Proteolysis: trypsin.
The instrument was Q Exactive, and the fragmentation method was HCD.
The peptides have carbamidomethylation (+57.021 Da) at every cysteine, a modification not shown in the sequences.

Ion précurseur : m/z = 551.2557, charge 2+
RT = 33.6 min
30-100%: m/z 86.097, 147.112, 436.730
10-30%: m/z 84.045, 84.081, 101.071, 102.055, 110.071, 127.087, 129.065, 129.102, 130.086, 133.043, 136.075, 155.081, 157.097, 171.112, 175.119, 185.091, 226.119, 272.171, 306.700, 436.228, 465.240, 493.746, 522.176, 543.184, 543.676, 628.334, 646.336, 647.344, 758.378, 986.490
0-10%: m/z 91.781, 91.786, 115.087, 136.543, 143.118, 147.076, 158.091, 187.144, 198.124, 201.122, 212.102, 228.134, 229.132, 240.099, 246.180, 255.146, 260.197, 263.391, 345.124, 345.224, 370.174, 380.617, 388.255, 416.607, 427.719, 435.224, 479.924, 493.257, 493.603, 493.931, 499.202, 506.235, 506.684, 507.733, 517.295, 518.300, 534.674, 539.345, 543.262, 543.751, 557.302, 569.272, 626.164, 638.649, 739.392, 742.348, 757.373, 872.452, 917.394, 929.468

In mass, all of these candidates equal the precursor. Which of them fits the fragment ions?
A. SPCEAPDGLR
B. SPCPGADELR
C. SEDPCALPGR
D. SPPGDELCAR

Choice A (SPCEAPDGLR). b and y ions that find a matching peak: 8 for A, 6 for B, 2 for C and 3 for D.

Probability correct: 0.99
Matched peaks: 84.045 = imm. E-H2O | 86.097 = imm. L/I | 102.055 = imm. E | 133.043 = imm. C(cam) | 157.097 = a_2+ | 158.091 = y_1-NH3+ | 175.119 = y_1+ | 185.091 = b_2+ | 345.124 = b_3+ | 345.224 = y_3+ | 507.733 = y_9++ | 557.302 = y_5+ | 628.334 = y_6+ | 757.373 = y_7+